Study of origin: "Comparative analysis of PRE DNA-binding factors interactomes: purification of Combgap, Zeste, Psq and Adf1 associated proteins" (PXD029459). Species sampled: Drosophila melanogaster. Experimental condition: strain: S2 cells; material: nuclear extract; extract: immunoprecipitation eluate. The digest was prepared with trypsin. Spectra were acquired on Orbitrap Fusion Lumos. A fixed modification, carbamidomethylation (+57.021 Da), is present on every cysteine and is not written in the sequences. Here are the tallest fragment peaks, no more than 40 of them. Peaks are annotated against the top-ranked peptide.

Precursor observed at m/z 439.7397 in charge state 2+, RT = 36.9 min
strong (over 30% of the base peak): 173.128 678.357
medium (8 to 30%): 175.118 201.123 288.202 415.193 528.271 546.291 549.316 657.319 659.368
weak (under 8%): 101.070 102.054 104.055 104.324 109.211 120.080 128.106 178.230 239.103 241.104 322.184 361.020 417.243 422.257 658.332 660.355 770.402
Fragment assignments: 175.118 y1, 322.184 y2, 549.316 y4, 678.357 y5, 201.123 b2, 660.355 y5-H2O, 173.128 a2, 102.054 imm. E, 120.080 imm. F
Proposed peptide: TVENIFR, probability 50%; else LSELNFR, probability 40%
The fragments do not clearly separate these candidates.